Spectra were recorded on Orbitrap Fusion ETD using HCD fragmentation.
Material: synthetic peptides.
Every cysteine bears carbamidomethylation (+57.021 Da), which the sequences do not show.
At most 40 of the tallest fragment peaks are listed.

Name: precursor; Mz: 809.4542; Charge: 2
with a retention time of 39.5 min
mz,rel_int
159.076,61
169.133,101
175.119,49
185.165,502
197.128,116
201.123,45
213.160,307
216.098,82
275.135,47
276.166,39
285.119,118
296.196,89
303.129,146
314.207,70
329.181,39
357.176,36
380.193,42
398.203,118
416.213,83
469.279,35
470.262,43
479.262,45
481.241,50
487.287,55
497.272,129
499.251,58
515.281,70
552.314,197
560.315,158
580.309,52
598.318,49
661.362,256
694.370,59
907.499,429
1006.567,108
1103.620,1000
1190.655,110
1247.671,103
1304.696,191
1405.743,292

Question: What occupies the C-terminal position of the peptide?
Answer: Arginine [R].

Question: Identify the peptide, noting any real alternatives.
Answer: LVTGGSPVVFTGNLTR - 99%

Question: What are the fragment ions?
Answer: 175.119 = y1+ +R, 276.166 = y2+ +T, 560.315 = y5+ +GNL, 661.362 = y6+ +T, 907.499 = y8+ +VF, 1006.567 = y9+ +V, 1103.620 = y10+ +P, 552.314 = y10++, 1190.655 = y11+ +S, 1247.671 = y12+ +G, 1304.696 = y13+ +G, 1405.743 = y14+ +T, 213.160 = b2+ +LV, 314.207 = b3+ +T, 515.281 = b6+ +GGS, 694.370 = y14-H2O++, 296.196 = b3-H2O+, 497.272 = b6-H2O+, 185.165 = a2+, 487.287 = a6+, 159.076 = TG internal, 169.133 = PV-CO internal, 197.128 = PV internal, 201.123 = VT internal, 216.098 = TGG internal, 303.129 = TGGS internal, 329.181 = NLT internal

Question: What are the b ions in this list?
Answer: b2, b3 and b6.

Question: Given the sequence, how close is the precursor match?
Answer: m/z calculated: 809.4516. Resulting error: +3.2 ppm.